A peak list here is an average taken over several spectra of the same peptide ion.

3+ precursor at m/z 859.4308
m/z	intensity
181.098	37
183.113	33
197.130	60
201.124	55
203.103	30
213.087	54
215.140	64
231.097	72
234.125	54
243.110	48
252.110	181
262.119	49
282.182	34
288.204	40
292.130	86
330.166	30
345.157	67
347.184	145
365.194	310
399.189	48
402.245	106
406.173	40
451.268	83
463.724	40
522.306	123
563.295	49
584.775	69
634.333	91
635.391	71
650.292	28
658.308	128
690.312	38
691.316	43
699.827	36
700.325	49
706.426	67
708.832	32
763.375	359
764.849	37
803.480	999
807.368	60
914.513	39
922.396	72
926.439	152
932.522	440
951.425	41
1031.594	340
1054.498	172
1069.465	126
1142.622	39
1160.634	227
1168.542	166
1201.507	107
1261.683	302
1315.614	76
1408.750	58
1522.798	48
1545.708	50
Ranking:
#1 HNIPTAEYQNFTEVEPALAYLR - 99%
Modifications: none; Calculated monoisotopic mass: 2575.2707 Da; Explained intensity: 88%
Ion assignments: 288.20 -> y2 | 451.27 -> y3 | 522.31 -> y4 | 635.39 -> y5 | 706.43 -> y6 | 803.48 -> y7 | 402.25 -> y7++ | 932.52 -> y8 | 1031.59 -> y9 | 1160.63 -> y10 | 1261.68 -> y11 | 1408.75 -> y12 | 1522.80 -> y13 | 252.11 -> b2 | 365.19 -> b3 | 563.30 -> b5 | 634.33 -> b6 | 763.38 -> b7 | 926.44 -> b8 | 463.72 -> b8++ | 1054.50 -> b9 | 1168.54 -> b10 | 584.78 -> b10++ | 1315.61 -> b11 | 658.31 -> b11++ | 708.83 -> b12++ | 1545.71 -> b13 | 914.51 -> y8-H2O | 1142.62 -> y10-H2O | 347.18 -> b3-H2O | 699.83 -> b12-H2O++ | 700.33 -> b12-NH3++ | 764.85 -> b13-NH3++ | 203.10 -> int TE-CO | 213.09 -> int TE-H2O | 231.10 -> int TE | 234.13 -> int NF-CO | 243.11 -> int QN | 262.12 -> int NF | 282.18 -> int PAL | 292.13 -> int YQ | 330.17 -> int TEV | 399.19 -> int PTAE | 406.17 -> int YQN | 690.31 -> int PTAEYQ

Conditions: The biological material was derived from Escherichia coli. The method of fragmentation was HCD.